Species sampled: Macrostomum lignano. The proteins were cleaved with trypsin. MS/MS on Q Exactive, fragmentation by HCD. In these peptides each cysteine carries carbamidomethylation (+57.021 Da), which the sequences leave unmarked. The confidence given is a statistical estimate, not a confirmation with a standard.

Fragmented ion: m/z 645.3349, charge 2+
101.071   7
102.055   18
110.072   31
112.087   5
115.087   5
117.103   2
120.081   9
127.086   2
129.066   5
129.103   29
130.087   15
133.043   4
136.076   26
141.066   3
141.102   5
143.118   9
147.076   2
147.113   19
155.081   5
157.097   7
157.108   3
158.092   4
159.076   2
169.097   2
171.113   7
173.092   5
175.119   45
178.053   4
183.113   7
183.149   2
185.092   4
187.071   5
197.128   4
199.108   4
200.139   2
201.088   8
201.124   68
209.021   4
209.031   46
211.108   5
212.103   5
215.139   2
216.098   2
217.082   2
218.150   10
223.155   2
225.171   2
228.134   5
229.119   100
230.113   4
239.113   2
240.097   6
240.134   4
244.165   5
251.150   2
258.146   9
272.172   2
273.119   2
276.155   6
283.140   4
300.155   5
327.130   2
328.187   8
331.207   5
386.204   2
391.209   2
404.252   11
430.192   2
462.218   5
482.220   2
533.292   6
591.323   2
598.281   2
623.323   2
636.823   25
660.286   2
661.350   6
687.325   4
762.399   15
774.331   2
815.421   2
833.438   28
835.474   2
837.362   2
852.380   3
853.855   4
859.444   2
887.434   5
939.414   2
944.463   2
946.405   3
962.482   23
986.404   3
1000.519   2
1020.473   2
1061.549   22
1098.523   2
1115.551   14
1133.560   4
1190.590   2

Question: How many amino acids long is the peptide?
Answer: It contains 12 residues.

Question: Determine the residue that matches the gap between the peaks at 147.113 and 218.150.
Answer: Gap 71.037: alanine (A), residue mass 71.037.

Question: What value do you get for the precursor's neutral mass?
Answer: 1288.655 Da, which is the difference m/z − 1.00728 multiplied by 2.

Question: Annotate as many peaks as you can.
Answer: y(1) +K = 147.113; y(2) +A = 218.150; y(4) +SV = 404.252; y(5) +E = 533.292; y(6) +Q = 661.350; y(7) +T = 762.399; y(8) +A = 833.438; y(9) +E = 962.482; y(10) +V = 1061.549; y(11) +E = 1190.590; b(2) +VE = 229.119; b(3) +V = 328.187; y(1)-H2O = 129.103; y(1)-NH3 = 130.087; y(2)-H2O = 200.139; y(8)-H2O = 815.421; y(9)-H2O = 944.463; b(2)-H2O = 211.108; a(2) = 201.124; prec-NH3(2+) = 636.823; VA-CO internal = 143.118; AT-H2O internal = 155.081; VA internal = 171.113; AT internal = 173.092; EA internal = 201.088; TQ-H2O internal = 212.103; ES internal = 217.082; TQ internal = 230.113; SVA-H2O internal = 240.134; SVA internal = 258.146; VEA internal = 300.155; EATQ internal = 430.192; Imm-Q = 101.071; Imm-E = 102.055

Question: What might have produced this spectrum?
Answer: VEVEATQESVAK
Match confidence: confident

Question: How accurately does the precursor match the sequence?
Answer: Expected m/z 645.3328; deviation +3.2 ppm.